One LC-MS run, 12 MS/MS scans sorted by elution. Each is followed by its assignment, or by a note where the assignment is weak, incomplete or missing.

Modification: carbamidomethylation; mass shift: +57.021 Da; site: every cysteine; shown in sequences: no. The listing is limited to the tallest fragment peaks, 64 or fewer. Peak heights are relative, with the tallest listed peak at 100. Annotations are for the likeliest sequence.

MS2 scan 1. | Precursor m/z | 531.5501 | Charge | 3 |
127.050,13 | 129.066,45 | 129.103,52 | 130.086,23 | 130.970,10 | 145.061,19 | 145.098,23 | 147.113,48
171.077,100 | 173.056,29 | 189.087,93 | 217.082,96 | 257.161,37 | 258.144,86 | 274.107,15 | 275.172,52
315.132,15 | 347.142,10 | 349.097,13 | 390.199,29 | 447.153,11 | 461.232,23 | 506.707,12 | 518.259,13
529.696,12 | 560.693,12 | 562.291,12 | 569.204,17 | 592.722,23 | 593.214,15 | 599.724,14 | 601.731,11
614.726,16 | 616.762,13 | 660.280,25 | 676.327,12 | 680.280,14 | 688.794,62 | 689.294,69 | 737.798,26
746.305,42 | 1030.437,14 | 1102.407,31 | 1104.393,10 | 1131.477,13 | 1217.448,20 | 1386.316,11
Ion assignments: no ion series assigned
Leading candidate: not identified

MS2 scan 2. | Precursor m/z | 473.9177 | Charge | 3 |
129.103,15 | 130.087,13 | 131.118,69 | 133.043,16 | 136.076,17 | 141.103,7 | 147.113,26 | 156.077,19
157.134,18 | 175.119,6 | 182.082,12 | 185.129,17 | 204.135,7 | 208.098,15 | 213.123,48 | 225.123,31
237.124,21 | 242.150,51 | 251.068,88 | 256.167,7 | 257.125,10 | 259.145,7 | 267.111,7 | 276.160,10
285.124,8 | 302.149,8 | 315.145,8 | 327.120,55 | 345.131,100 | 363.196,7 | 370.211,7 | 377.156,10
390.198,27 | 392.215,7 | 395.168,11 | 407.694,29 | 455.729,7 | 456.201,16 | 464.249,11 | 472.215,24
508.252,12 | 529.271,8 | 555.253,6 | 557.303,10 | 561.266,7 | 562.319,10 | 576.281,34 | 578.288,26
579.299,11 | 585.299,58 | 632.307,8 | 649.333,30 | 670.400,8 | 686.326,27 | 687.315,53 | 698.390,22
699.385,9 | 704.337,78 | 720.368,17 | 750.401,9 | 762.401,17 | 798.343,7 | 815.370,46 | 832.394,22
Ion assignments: y1 (175.119) | y3 (363.196) | y4 (464.249) | b4 (472.215) | a5 (557.303) | y5-17 (561.266) | y5 (578.288) | b5 (585.299) | y6-17 (632.307) | y6 (649.333) | b6 (698.390) | y7 (720.368)
Leading candidate: REGELIAANTTSR with an M+2 precursor, probability 99%

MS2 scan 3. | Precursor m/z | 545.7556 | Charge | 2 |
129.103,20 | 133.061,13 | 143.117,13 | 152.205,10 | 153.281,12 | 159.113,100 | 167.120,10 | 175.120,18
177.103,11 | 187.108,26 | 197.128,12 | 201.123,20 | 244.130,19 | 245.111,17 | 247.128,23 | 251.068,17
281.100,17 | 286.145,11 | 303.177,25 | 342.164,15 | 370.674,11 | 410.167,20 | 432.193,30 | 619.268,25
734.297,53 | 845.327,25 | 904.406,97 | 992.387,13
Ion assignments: a2 (159.113) | y1 (175.120) | b2 (187.108) | b3 (244.130) | y5 (619.268) | y6 (734.297) | y8 (904.406)
Leading candidate: SVGIDADEER, probability 99%

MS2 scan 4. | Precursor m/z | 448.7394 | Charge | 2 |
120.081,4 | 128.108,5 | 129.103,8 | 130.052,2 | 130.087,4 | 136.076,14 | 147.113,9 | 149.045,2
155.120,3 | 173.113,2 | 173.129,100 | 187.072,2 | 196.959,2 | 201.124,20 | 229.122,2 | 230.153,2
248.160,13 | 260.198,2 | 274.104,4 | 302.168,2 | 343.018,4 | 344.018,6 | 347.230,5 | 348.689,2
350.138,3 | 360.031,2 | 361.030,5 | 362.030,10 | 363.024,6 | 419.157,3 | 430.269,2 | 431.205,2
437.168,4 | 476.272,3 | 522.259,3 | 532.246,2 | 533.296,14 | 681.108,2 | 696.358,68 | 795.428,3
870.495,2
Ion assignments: y1-18 (129.103) | y1-17 (130.087) | Imm-Y (136.076) | y1 (147.113) | a2 (173.129) | internal GE (187.072) | b2 (201.124) | y2 (260.198) | internal GES (274.104) | y3 (347.230) | internal YGE (350.138) | internal YGES (437.168) | y4 (476.272) | b5-18 (532.246) | y5 (533.296) | y6 (696.358) | y7 (795.428)
Leading candidate: TVYGESIK, probability 99%

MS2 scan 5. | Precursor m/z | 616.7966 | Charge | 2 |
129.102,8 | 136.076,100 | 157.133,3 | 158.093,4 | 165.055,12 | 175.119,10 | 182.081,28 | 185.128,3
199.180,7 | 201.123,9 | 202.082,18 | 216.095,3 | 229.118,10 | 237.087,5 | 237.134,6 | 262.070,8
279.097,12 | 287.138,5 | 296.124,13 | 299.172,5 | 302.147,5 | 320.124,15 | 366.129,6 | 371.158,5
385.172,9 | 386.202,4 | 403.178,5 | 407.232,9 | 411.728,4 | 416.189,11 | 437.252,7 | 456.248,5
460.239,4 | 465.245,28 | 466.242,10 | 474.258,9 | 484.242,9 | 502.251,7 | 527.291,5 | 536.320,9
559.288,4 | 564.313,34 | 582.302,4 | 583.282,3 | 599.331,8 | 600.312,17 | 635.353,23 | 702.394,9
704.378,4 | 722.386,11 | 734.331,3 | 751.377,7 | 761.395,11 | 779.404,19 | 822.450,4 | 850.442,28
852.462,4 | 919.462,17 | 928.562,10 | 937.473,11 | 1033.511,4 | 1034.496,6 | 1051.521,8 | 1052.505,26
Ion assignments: Imm-Y (136.076) | y1 (182.081) | a2 (201.123) | internal SN (202.082) | b2 (229.118) | internal VH (237.134) | y2-17 (279.097) | y2 (296.124) | y3-17 (366.129) | a4 (437.252) | b10-18^2 (460.239) | b4 (465.245) | a5 (536.320) | b5 (564.313) | b6 (635.353) | b7-18 (704.378) | b7 (722.386) | b8-18 (761.395) | b8 (779.404) | a9 (822.450) | b9 (850.442) | b10-18 (919.462) | b10 (937.473) | b11-18 (1033.511) | b11-17 (1034.496) | b11 (1051.521)
Leading candidate: VEVHVASGASNY, probability 99%

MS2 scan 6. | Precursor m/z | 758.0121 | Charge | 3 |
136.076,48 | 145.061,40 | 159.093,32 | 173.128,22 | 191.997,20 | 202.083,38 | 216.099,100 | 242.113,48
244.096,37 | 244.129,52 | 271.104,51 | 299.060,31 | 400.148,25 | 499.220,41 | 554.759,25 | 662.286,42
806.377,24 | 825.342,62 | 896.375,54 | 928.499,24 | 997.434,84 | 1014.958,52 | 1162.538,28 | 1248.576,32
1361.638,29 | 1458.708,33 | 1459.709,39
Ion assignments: Imm-Y (136.076) | internal SG (145.061) | internal SN (202.083) | internal ASG (216.099) | b3-18 (242.113) | y2 (271.104) | y3 (400.148) | y4 (499.220) | y5 (662.286) | y16^2 (806.377) | y6 (825.342) | y7 (896.375) | y8 (997.434) | b14 (1162.538)
Leading candidate: ASTVTSNAASGGSALTAYYVEHD, probability 90%

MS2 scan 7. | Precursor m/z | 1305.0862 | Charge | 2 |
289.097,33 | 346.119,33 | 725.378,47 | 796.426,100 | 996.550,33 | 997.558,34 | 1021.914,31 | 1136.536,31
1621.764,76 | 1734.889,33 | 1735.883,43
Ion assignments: b2 (289.097) | b3 (346.119) | y7 (725.378) | y8 (796.426) | y10 (996.550) | y10+i (997.558) | y15 (1621.764)
Leading candidate: CQGVDNAELNSCYTSIAGGYTVTK with an M+1 precursor, probability 85%; another sequence or form, probability 15%

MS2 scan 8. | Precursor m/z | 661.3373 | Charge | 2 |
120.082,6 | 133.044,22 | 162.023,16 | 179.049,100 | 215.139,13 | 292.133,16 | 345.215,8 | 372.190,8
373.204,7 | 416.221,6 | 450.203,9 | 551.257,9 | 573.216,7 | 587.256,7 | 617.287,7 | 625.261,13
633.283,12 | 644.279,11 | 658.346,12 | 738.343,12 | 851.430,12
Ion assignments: Imm-C(cam) (133.044) | y1 (179.049) | a2 (215.139) | y2 (292.133) | y4 (450.203) | b6 (658.346)
Leading candidate: LETSQVLTTGLC, probability 90%

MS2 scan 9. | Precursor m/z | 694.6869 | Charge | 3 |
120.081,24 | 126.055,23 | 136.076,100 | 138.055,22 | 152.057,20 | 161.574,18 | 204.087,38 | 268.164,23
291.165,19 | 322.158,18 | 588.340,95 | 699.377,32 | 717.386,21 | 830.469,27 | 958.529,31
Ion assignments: Imm-Y (136.076) | y3 (291.165) | y6 (588.340) | y7-18 (699.377) | y7 (717.386) | y8 (830.469) | y10 (958.529)
Leading candidate: ATLPDLAYDYGALEPSISGK with an M+1 precursor, probability 90%

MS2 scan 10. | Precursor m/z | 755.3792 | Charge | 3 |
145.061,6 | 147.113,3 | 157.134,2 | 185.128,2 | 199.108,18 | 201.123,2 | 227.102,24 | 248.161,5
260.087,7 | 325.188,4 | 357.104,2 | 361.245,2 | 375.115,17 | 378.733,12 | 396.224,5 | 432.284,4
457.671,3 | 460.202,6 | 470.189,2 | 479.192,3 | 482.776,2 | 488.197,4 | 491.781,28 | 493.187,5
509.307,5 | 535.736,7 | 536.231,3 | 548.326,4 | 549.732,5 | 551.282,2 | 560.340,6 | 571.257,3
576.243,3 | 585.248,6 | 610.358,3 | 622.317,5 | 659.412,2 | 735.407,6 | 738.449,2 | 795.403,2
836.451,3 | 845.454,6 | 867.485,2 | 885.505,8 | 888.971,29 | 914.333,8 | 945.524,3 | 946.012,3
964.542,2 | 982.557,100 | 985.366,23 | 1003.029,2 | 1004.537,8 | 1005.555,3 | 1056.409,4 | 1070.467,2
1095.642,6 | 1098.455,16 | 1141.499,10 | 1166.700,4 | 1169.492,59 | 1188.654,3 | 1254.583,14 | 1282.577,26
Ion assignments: b2 (145.061) | y1 (147.113) | internal AL-28 (157.134) | internal AL (185.128) | internal PE-28 (199.108) | internal IS (201.123) | internal PE (227.102) | y2 (248.161) | b3 (260.087) | internal PVQ (325.188) | b4-18 (357.104) | y3 (361.245) | b4 (375.115) | y7^2 (378.733) | internal PVQA (396.224) | y4 (432.284) | a5 (460.202) | b5-18 (470.189) | y9-18^2 (482.776) | b5 (488.197) | y9^2 (491.781) | internal PVQAL (509.307) | y10^2 (548.326) | internal PEPVQ (551.282) | y5 (560.340) | internal PVQALT (610.358) | internal PEPVQA (622.317) | y6 (659.412) | y14-18^2 (735.407) | y7-18 (738.449) | y16-18^2 (836.451) | y16^2 (845.454) | y8-18 (867.485) | y8 (885.505) | y17^2 (888.971) | b9 (914.333) | y9-18 (964.542) | y9 (982.557) | b10 (985.366) | y19^2 (1003.029) | a11 (1070.467) | y10 (1095.642) | b11 (1098.455) | a12 (1141.499) | b12 (1169.492) | a13 (1254.583) | b13 (1282.577)
Leading candidate: SGDDISTTDALALPEPVQALTK plus a sodium ion in place of a proton (+21.982 Da), site not determined, probability 90%

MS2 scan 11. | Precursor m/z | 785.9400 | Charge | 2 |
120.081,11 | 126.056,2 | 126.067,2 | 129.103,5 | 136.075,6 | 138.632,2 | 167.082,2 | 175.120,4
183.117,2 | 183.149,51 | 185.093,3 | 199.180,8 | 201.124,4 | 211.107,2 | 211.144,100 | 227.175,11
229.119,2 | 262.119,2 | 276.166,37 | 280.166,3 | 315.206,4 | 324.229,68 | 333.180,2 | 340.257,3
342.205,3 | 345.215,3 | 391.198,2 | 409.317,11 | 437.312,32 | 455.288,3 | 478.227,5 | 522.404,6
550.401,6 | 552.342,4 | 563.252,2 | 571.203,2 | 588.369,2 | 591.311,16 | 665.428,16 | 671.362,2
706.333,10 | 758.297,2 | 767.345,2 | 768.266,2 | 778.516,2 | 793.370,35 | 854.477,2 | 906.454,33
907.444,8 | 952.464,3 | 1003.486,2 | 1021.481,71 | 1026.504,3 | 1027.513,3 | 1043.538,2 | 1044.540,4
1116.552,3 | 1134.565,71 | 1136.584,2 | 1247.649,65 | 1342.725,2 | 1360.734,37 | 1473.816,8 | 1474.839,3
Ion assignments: y1 (175.120) | a2 (183.149) | internal LI-28 (199.180) | internal LS (201.124) | b2 (211.144) | internal LI (227.175) | internal LD (229.119) | y2 (276.166) | b3 (324.229) | internal LIL (340.257) | internal LLD (342.205) | y3 (391.198) | a4 (409.317) | b4 (437.312) | internal ILLD (455.288) | y4 (478.227) | a5 (522.404) | b5 (550.401) | y5 (591.311) | b6 (665.428) | y6 (706.333) | y7 (793.370) | y8 (906.454) | y9 (1021.481) | y10-18 (1116.552) | y10 (1134.565) | y11 (1247.649) | y12-18 (1342.725) | y12 (1360.734) | y13 (1473.816)
Leading candidate: PLILLDLSDLSDTR, probability 99%

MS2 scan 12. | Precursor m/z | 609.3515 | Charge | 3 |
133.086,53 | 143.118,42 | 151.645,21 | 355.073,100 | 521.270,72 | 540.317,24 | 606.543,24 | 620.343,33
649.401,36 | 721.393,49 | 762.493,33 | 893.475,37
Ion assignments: a2 (143.118) | y5 (521.270) | y6 (620.343) | y7 (721.393) | y9 (893.475)
Leading candidate: GIPPIIDLIATTVASSTR with an M+1 precursor, probability 60%; another sequence or form, probability 40%

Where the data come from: The study covers Lathyrus oleraceus and Aspergillus oryzae RIB40. The study asks how spore inoculum size affects solid-state fermentation of whole yellow pea by Aspergillus oryzae, grown for 7 days. Aqueous extracts of colonized peas from different inoculum sizes were compared by secretome proteomics, alongside enzyme assays, colonization, biomass loss and sporulation. The sample: material: aqueous extract of colonized pea; time: 7 days; medium: whole yellow pea (solid-state fermentation). Proteolysis was carried out with trypsin. These spectra were measured on Orbitrap Exploris 480.